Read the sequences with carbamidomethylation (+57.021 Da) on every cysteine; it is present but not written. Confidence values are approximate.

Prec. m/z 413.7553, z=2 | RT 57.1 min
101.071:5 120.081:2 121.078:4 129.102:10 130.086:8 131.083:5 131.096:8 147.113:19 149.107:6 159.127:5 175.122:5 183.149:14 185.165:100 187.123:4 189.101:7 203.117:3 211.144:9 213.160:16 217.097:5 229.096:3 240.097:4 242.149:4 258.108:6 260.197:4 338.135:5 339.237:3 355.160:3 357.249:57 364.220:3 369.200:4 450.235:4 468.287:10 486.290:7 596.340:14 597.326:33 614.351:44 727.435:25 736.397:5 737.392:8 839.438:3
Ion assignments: y1 = 147.113, y2 = 260.197, y3 = 357.249, y4 = 486.290, y5 = 614.351, y6 = 727.435, y6++ = 364.220, b2 = 213.160, y1-H2O = 129.102, y1-NH3 = 130.086, y3-H2O = 339.237, y5-H2O = 596.340, y5-NH3 = 597.326, a2 = 185.165, internal PI-CO = 183.149, internal PI = 211.144, internal QE-H2O = 240.097, internal IQ = 242.149, internal QE = 258.108, internal QEP = 355.160, imm Q = 101.071
Rank 1: VIQEPIK [high]
Monoisotopic mass: 825.4960 Da; Precursor error: +0.1 ppm; Cleavages seen: 6 of 6; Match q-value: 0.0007; Neutral mass: 825.496 Da

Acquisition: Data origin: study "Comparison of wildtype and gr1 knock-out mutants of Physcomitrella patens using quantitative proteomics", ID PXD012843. Sample species: Physcomitrium patens. Sample details: material: protonema; treatment: low light; mixed genotypes: wild type background (plastid roGFP2 sensor line) and gr1 knockout. The protease used was trypsin. Spectra from Q Exactive, fragmentation method HCD.